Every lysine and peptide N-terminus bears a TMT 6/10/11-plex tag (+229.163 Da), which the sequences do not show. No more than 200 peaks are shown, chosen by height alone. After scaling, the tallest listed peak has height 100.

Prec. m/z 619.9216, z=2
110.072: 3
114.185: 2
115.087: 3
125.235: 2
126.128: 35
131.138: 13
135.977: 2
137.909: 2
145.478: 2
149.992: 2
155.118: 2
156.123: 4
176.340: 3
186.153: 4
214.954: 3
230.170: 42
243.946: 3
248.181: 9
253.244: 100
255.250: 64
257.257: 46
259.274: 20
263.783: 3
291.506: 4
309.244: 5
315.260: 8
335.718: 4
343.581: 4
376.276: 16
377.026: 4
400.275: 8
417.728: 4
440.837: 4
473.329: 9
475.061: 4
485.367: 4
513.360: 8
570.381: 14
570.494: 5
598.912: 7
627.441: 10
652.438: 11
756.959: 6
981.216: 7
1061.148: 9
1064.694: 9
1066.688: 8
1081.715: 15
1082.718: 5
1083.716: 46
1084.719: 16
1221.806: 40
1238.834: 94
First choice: LGIRPPK (0.90)
Mods: only the fixed ones
Molecular formula: C52[13C]8H105N13[15N]2O12
Calculated mass: 1237.8276 Da
Error: +0.8 ppm
Intensity explained: 35%
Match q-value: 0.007
Protein: TATA-binding protein (KIW84_015806, A0A9D5H0W8)
Taxon: Pisum sativum
Stretches of unproven order: L1-G2
Fragment matches:
126.128 → tag reporter
131.138 → tag reporter
230.170 → cleaved tag
315.260 → a1+
376.276 → y1+
400.275 → b2+
473.329 → y2+
485.367 → a3+
513.360 → b3+
570.381 → y3+
652.438 → b4-NH3+
1238.834 → precursor+

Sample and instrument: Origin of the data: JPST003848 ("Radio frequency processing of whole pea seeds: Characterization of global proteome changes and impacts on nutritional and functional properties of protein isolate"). Taxon: Lathyrus oleraceus subsp. oleraceus. Sample conditions: material: seed protein isolate. Peptides were generated by digestion with trypsin. Mass spectrometer used: Q Exactive.